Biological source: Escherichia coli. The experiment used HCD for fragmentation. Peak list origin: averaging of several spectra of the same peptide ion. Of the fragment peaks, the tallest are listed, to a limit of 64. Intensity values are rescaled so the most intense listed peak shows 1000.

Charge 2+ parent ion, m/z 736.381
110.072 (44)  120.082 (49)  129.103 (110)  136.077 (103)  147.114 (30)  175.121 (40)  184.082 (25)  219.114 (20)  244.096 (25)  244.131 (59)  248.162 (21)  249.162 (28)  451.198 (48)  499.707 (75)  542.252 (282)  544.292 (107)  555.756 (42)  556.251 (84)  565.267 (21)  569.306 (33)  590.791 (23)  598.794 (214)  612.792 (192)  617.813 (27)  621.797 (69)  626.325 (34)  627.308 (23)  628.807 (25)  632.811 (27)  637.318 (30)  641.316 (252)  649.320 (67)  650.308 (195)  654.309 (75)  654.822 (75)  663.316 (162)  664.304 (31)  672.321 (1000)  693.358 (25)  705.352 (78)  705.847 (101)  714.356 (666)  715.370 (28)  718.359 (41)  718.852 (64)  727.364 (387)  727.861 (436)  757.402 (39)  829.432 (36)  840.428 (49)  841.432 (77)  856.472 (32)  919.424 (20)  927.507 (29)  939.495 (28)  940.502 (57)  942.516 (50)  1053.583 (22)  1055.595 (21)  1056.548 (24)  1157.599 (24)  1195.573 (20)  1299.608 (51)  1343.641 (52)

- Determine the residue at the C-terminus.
  Lysine, K.

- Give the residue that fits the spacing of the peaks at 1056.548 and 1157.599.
  Gap of 101.051 observed, consistent with residue mass 101.048 for threonine (T).

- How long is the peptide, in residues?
  The peptide is 15 residues long.

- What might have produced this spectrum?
  - SGVATEAVNVPGGWK: confident, 99%

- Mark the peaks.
  y_1 = 147.114, y_5 = 544.292, y_7 = 757.402, y_8 = 856.472, y_9 = 927.507, y_10 = 1056.548, y_11 = 1157.599, b_3 = 244.131, b_8 = 715.370, y_1-H2O = 129.103, y_6-NH3 = 626.325, parent-NH3++ = 727.861

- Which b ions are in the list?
  b3 and b8.

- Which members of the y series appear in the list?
  y1, y5, y7, y8, y9, y10 and y11.

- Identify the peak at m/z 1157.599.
  What appears at m/z 1157.599 is y_11, namely the last 11 residues (TEAVNVPGGWK), charge 1+.